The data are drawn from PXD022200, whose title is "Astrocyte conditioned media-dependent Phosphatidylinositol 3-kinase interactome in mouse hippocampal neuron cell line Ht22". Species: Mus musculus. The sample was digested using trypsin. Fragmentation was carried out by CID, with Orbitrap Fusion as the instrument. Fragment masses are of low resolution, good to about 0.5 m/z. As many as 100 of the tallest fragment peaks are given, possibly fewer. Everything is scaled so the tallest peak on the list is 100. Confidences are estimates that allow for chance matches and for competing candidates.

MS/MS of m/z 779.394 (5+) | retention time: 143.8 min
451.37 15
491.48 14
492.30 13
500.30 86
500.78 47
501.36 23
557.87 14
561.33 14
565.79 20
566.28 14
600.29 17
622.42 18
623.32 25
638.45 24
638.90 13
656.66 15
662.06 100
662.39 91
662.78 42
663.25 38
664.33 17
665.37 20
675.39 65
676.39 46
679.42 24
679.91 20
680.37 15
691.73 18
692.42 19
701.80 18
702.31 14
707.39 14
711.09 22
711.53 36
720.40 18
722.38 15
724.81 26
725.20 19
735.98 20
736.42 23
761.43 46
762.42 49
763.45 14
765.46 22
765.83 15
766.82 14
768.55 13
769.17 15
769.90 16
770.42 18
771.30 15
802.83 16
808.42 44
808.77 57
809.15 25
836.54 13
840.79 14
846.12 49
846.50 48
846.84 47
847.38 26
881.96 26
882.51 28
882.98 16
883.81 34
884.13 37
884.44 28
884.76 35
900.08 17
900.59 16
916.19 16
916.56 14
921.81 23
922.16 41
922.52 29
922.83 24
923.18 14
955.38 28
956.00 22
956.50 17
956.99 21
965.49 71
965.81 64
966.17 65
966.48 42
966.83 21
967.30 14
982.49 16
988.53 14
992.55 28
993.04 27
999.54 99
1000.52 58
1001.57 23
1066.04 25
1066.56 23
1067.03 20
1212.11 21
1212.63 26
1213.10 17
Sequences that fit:
1. [+304.2054]-ADNN[+0.9840]FNK[+304.2054]EQQNAFYEILNMPNLNEEQR (0.40)
2. [+304.2054]-ADN[+0.9840]NFNK[+304.2054]EQQNAFYEILNMPNLNEEQR (0.35)
3. [+304.2054]-ADNNFN[+0.9840]K[+304.2054]EQQNAFYEILNMPNLNEEQR (0.10)
Protein match: Immunoglobulin G-binding protein A (spa, P38507); Location: 154-180; Organism: Staphylococcus aureus
Peak assignments, assuming the first: 561.33 -> y4+, 675.39 -> y5+, 999.54 -> y8+, 881.96 -> y14++, 955.38 -> y15++, 720.40 -> b4+, 900.08 -> b10++, 1066.04 -> b13++, 1212.11 -> b15++, 702.31 -> b4-H2O+, 1000.52 -> y8+ iso1